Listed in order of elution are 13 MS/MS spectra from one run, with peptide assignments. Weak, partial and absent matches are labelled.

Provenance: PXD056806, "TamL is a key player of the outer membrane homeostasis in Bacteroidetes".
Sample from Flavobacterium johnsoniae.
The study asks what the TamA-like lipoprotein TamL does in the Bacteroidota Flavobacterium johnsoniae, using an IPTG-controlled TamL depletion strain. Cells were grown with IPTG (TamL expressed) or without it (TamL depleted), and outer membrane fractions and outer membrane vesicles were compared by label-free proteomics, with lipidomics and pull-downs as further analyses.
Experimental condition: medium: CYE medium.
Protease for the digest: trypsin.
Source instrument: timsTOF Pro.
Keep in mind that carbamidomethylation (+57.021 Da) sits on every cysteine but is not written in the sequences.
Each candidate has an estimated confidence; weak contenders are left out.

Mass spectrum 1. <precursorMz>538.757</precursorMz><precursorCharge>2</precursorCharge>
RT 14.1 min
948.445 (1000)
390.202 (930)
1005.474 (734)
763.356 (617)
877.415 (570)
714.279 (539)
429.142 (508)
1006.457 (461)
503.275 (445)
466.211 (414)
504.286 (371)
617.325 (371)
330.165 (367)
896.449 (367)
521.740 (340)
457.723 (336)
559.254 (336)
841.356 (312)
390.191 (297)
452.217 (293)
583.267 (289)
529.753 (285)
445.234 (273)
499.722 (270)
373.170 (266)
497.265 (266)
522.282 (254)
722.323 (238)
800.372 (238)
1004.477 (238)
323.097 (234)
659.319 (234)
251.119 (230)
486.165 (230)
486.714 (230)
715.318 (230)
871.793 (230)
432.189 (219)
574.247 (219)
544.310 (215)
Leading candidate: AGAN(-nh3)YNINEK
Certainty: 35%
Also possible: AGANYN(-nh3)INEK, 25%
Same sequence; the site is what is uncertain.
Fragment assignments (top candidate): y3-NH3 = 373.170, y3 = 390.202, y8-NH3^2 = 466.211, y4 = 503.275, precursor-H2O^2 = 529.753, y5 = 617.325, y6-NH3 = 763.356, y7 = 877.415, y8 = 948.445, y9 = 1005.474

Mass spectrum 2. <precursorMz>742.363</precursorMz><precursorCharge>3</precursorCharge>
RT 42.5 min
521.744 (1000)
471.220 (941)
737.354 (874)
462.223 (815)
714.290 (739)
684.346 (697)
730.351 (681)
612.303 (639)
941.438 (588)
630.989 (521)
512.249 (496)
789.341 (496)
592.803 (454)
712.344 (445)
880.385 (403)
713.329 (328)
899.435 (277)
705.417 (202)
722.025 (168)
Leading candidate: GLIVHQGTDDFTTQPTGN(-nh3)AGGR
Certainty: 25%
Fragment assignments: y10-H2O^2 = 462.223, y10^2 = 471.220, y11^2 = 521.744, b13-H2O^2 = 684.346, b7 = 705.417, y8 = 712.344, y16^2 = 789.341, y10 = 941.438

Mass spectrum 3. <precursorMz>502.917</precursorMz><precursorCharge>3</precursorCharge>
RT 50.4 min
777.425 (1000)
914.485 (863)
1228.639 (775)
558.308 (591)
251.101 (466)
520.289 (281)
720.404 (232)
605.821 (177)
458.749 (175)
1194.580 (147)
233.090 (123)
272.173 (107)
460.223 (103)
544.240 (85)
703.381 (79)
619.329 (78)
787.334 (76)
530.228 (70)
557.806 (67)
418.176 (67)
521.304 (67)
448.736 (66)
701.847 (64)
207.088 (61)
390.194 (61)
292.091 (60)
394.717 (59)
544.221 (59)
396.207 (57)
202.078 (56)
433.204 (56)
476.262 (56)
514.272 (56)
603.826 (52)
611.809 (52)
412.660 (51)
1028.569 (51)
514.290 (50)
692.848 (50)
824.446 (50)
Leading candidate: DYNSIHGSIFTPR
Certainty: 99%
PTMs: none; Calculated mass: 1505.7263 Da
Fragment assignments: a2 = 251.101, y2 = 272.173, y8-H2O^2 = 448.736, y9^2 = 514.290, y4 = 520.289, y10^2 = 557.806, y11-H2O^2 = 605.821, y6-NH3 = 703.381, y6 = 720.404, y7 = 777.425, b7 = 787.334, y8 = 914.485, y11 = 1228.639

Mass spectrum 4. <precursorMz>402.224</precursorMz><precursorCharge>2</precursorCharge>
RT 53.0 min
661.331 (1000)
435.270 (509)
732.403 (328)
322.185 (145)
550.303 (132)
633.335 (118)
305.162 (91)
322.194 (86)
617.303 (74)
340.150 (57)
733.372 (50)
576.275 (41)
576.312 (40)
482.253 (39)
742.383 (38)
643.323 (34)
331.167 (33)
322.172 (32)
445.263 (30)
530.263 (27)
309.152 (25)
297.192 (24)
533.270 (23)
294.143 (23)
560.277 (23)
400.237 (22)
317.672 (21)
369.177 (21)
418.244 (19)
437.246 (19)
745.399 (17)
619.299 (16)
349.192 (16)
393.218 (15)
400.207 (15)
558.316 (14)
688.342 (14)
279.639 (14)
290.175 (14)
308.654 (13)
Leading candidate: GIDT(-h2o)LFR
Certainty: 55%
Also possible: GID(-h2o)TLFR, 30%
Same sequence; the site is what is uncertain.
Fragment assignments (top candidate): y2-NH3 = 305.162, y5-NH3^2 = 308.654, y2 = 322.185, b4 = 369.177, precursor-H2O^2 = 393.218, y3-NH3 = 418.244, y3 = 435.270, b5 = 482.253, y5 = 633.335

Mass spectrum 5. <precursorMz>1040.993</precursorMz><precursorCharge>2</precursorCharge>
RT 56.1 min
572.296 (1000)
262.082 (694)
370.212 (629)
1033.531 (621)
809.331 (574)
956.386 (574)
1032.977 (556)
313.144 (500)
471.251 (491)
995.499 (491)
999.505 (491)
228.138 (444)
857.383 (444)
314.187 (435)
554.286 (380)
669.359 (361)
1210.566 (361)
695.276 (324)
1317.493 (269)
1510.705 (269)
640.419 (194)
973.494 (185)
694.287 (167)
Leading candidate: ALQGTTPGVNVSFNSGN(deam)M(ox)NR
Certainty: 45%
Also possible: ALQGTTPGVNVSFNSGNM(ox)N(deam)R, 25%; ALQGTTPGVNVSFN(deam)SGNM(ox)NR, 10%
Same sequence; the site is what is uncertain.
Fragment assignments (top candidate): b4 = 370.212, b5 = 471.251, b6-H2O = 554.286, b6 = 572.296, b7 = 669.359, y6 = 695.276, y7 = 809.331, y8 = 956.386

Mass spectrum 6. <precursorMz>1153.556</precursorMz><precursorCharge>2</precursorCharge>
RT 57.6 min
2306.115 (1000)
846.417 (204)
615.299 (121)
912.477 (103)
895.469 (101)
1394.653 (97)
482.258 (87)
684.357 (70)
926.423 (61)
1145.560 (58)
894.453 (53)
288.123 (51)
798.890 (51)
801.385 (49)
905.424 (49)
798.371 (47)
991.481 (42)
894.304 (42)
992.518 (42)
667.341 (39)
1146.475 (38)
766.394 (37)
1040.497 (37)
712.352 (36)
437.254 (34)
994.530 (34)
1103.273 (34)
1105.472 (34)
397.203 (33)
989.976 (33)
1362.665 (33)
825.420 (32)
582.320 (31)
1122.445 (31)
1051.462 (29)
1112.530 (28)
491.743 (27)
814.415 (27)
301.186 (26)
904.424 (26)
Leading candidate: DIVTADPSLPNASVQN(deam)GTQYSK
Certainty: 70%
Also possible: DIVTADPSLPNASVQNGTQ(deam)YSK, 10%
Same sequence; the site is what is uncertain.
Fragment assignments (top candidate): y3 = 397.203, b5-H2O = 482.258, b6 = 615.299, a7 = 684.357, b7 = 712.352, y7 = 798.371, y16^2 = 846.417, b9-H2O = 894.453, b9 = 912.477, y8 = 926.423, y19^2 = 989.976, y10 = 1112.530, y13 = 1394.653, precursor = 2306.115

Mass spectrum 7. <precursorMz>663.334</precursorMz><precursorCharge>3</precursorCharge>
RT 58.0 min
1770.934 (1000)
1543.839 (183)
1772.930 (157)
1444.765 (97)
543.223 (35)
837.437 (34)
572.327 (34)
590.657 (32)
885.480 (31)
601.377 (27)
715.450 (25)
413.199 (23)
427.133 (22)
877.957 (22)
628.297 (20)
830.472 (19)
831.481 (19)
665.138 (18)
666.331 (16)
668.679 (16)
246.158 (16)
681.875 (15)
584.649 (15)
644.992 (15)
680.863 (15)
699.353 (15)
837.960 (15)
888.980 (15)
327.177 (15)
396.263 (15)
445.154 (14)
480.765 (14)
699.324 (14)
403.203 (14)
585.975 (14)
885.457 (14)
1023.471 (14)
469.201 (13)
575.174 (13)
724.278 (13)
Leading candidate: GCPEVSSQALEDLKVQ(deam)AR
Certainty: 50%
Also possible: GCPEVSSQALEDLKVQAR isolated at M+1, 20%
Either deamidation, or the instrument picked a heavier isotope.
Fragment assignments (top candidate): y2 = 246.158, b5 = 543.223, y10^2 = 572.327, internal PEVSSQ = 628.297, y6 = 715.450, y7 = 830.472, y7 M+1 = 831.481, y15^2 = 837.437, y16 = 1770.934

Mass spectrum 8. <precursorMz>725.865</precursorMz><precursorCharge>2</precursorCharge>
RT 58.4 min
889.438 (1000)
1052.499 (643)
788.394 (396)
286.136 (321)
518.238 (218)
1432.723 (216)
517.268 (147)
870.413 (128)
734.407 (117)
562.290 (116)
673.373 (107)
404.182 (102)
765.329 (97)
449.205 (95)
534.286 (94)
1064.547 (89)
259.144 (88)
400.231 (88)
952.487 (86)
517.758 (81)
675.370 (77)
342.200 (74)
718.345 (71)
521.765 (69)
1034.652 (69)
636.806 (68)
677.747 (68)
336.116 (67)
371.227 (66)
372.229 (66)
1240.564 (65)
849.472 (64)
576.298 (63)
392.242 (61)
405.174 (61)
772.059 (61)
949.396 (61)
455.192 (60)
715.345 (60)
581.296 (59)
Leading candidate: GDLLYTN(deam)GNDVIR
Certainty: 85%
PTMs: deamidation on N7; Calculated mass: 1449.7100 Da; Protein match: DNA segregation ATPase FtsK/SpoIIIE, S-DNA-T family (SAMN05444388_106152, A0A1M5Q2U8); Location: 681-693; Organism: Flavobacterium johnsoniae
Fragment assignments: b3 = 286.136, y9-H2O^2 = 517.758, y9-NH3^2 = 518.238, b5 = 562.290, y6 = 673.373, y7 = 788.394, y8 = 889.438, y9 = 1052.499

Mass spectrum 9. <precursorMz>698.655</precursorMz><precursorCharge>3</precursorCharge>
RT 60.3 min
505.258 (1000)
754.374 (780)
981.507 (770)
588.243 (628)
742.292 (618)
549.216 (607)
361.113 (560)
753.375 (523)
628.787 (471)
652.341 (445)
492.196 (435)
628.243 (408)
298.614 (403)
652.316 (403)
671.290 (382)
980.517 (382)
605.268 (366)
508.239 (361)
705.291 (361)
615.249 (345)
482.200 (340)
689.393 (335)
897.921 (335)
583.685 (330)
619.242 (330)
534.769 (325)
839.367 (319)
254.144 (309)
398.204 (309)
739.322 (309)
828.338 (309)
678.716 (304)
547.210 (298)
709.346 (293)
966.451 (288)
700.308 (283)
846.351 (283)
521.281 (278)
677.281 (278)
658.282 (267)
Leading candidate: NANTGFN(deam)GSYSGGITFGETAK
Certainty: 80%
Fragment assignments: y5 = 505.258, b6-NH3 = 588.243, b6 = 605.268, y6 = 652.341, y7 = 753.375, b9-H2O = 846.351, y18^2 = 897.921, y10 = 980.517

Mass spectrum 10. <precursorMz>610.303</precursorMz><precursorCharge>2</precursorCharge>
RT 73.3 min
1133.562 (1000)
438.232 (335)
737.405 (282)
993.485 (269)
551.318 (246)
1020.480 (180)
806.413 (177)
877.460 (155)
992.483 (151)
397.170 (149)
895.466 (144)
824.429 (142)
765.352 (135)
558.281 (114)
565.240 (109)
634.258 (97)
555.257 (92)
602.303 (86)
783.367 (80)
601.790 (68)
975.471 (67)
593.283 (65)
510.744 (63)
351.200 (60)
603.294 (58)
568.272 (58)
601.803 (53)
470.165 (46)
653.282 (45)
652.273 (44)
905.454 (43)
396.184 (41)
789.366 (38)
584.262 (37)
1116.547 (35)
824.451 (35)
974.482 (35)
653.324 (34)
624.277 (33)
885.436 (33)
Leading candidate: NID(-h2o)ASWLSFGK
Certainty: 80%
Also possible: NIDAS(-h2o)WLSFGK, 5%
Same sequence; the site is what is uncertain.
Protein match: SusC-like TonB-dependent receptor (Fjoh_0403, A5FMY7); Location: 683-693; Organism: Flavobacterium johnsoniae
Fragment assignments (top candidate): y3 = 351.200, b4 = 396.184, y4 = 438.232, y5 = 551.318, precursor-NH3^2 = 601.790, b6-NH3 = 652.273, y6 = 737.405, b7-NH3 = 765.352, y7-H2O = 806.413, y7 = 824.429, y8-H2O = 877.460, y8 = 895.466, y9-H2O = 974.482, y9-NH3 = 975.471, y9 = 992.483

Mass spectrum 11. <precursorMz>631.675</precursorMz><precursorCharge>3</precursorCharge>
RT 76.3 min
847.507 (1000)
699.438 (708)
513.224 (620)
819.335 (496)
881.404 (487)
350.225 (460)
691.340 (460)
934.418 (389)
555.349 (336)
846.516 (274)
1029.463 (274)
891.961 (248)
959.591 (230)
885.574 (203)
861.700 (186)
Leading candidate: NKAN(deam)GFATEIFPIGALTK
Certainty: 50%
Also possible: N(deam)KANGFATEIFPIGALTK, 5%
Fragment assignments (top candidate): y7^2 = 350.225, y7 = 699.438, y8 = 846.516, b9 = 934.418, y9 = 959.591

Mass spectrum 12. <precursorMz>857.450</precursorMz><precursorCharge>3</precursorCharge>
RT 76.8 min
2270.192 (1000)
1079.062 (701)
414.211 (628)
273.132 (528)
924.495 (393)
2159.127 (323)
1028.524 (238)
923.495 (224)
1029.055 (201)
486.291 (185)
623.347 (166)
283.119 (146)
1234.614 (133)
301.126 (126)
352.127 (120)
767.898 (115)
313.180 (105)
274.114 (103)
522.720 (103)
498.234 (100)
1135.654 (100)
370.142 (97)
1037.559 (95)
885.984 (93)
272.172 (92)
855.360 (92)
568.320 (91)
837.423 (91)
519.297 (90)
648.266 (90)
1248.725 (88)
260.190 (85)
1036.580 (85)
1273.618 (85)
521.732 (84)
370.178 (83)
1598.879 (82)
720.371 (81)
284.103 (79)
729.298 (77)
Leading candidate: NWITN(deam)GNTASVYLVIAQTHPELK
Certainty: 55%
Also possible: NWITNGN(deam)TASVYLVIAQTHPELK, 10%
Same sequence; the site is what is uncertain.
Fragment assignments (top candidate): a2 = 273.132, b2-H2O = 283.119, b2-NH3 = 284.103, b2 = 301.126, b3 = 414.211, y4 = 486.291, b4-NH3 = 498.234, y10^2 = 568.320, y5 = 623.347, y8 = 923.495, y19^2 = 1028.524, y9 = 1036.580, y20^2 = 1079.062, y10 = 1135.654, y11 = 1248.725, y21 = 2270.192

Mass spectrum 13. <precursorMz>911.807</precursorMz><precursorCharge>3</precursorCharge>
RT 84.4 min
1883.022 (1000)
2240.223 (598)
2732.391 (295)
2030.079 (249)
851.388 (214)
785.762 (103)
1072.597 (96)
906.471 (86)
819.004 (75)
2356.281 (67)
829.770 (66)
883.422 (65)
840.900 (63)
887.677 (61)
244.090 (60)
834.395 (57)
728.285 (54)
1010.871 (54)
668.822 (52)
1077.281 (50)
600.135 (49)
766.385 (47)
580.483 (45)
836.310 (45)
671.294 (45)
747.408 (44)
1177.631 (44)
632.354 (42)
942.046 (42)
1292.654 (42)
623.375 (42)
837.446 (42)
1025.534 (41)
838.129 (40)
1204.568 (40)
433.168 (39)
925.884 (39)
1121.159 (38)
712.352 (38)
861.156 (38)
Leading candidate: YSENPLFPIANTIADINIDMIGRR
Certainty: 60%
Fragment assignments: internal EN = 244.090, y5 = 632.354, b7 = 851.388, y21^2 = 1177.631, y17 = 1883.022, y18 = 2030.079, y20 = 2240.223